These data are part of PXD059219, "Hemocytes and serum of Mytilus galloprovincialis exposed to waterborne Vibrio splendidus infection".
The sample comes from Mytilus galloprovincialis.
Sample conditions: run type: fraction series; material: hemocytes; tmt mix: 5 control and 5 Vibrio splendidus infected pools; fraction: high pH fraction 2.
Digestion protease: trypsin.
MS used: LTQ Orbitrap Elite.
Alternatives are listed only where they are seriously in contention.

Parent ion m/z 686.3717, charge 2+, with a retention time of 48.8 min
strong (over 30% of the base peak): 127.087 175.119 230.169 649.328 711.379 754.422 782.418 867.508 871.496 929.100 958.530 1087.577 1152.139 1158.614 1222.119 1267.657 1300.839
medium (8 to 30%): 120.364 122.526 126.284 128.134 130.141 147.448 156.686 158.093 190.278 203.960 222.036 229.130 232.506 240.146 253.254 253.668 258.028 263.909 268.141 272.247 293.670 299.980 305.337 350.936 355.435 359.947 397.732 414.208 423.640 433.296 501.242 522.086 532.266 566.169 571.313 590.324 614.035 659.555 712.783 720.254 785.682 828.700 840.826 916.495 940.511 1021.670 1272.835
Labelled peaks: {"158.093": "y_1-NH3", "175.119": "y_1", "229.130": "y_2-NH3", "268.141": "b_2-NH3", "414.208": "b_3", "501.242": "b_4", "590.324": "y_6", "711.379": "b_6", "754.422": "a_7", "782.418": "b_7", "871.496": "y_9", "940.511": "y_10-H2O", "958.530": "y_10", "1087.577": "y_11", "1158.614": "y_12"}
Best candidate: [+57.0215]-RAESPLALSGSAR (0.90)
Formula: C56H98N20O20
Calculated monoisotopic mass: 1370.7266 Da
Precursor error: +1.6 ppm
Neutral mass: 1370.729 Da
Order not shown by the fragments: P5-L6, L8-A12